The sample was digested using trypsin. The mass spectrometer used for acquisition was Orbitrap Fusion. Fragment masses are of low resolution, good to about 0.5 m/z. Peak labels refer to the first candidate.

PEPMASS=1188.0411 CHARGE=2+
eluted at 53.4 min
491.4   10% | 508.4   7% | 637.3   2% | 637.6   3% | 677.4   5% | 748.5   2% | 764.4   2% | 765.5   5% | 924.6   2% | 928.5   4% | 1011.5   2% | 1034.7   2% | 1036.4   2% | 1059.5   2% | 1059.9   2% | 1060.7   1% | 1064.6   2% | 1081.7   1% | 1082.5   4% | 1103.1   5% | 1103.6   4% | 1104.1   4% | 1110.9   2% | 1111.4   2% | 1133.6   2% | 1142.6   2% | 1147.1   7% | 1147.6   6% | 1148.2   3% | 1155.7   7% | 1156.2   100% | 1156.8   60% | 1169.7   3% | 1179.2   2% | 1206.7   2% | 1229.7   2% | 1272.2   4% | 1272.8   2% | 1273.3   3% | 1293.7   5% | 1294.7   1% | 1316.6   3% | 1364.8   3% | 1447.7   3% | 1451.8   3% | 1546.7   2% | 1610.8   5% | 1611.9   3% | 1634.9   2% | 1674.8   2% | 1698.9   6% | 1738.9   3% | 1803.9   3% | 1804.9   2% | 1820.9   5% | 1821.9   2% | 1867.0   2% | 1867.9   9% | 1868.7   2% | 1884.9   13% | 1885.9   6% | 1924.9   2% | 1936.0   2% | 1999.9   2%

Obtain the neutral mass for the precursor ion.
The m/z less the proton mass (1.00728), all multiplied by 2, is 2374.068 Da.

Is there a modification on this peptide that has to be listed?
Yep: a TMTpro tag on the N-terminus, carbamidomethylation on C6, oxidation on M10 and a TMTpro tag on K16.

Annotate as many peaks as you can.
508.4: y2+ +GK(tmtpro)
637.6: y3+ +E
765.5: y4+ +Q
928.5: y5+ +Y
1059.5: y6+ +M
1206.7: y7+ +M(ox)
1293.7: y8+ +S
1364.8: y9+ +A
1451.8: y10+ +S
1698.9: y12+ +SC(cam)
1884.9: y14+ +GE
1999.9: y15+ +D
491.4: b2+ +(tmtpro)-AD
677.4: b4+ +GE
764.4: b5+ +S
1011.5: b7+ +C(cam)S
1082.5: b8+ +A
1169.7: b9+ +S
1316.6: b10+ +M(ox)
1447.7: b11+ +M
1610.8: b12+ +Y
1738.9: b13+ +Q
1867.9: b14+ +E
1924.9: b15+ +G
1064.6: b8-H2O+
1294.7: y8+ M+1
1868.7: b14+ M+1
1885.9: y14+ M+1

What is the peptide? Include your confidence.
{"(tmtpro)-ADGESC(cam)SASM(ox)MYQEGK(tmtpro)": 0.98}

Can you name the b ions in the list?
b2, b4, b5, b7, b8, b9, b10, b11, b12, b13, b14 and b15.